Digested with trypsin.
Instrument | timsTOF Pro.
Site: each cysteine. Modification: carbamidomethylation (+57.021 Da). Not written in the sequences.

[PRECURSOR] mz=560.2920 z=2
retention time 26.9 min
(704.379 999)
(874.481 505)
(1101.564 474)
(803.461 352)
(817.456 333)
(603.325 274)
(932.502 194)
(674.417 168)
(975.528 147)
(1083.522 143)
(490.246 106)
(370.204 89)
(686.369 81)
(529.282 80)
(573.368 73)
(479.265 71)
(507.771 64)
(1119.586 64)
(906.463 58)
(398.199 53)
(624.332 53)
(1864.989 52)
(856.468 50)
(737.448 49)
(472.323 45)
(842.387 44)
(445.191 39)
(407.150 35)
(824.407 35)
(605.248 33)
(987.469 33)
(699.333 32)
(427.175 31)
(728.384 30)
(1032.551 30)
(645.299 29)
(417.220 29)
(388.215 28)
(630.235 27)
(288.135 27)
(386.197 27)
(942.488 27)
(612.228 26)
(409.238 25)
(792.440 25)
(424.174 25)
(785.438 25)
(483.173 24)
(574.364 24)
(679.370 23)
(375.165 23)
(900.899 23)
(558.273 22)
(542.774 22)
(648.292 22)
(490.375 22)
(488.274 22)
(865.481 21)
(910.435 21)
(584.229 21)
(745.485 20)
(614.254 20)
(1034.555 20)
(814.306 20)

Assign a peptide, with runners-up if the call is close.
SGTGITLDDLK
Confidence: almost certain, 99%
Other possibilities: none

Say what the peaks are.
| m/z | ion |
|---|---|
| 398.199 | b5-H2O |
| 409.238 | y7++ |
| 445.191 | TLDD internal |
| 479.265 | y9-H2O++ |
| 488.274 | y9++ |
| 490.246 | y4 |
| 507.771 | y10-H2O++ |
| 603.325 | y5 |
| 686.369 | y6-H2O |
| 704.379 | y6 |
| 817.456 | y7 |
| 842.387 | b9-H2O |
| 856.468 | y8-H2O |
| 874.481 | y8 |
| 975.528 | y9 |
| 1032.551 | y10 |
| 1119.586 | precursor |

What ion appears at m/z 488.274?
Peak m/z 488.274 -> y9++: the last 9 residues (TGITLDDLK), charge 2+.

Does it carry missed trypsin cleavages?
None present.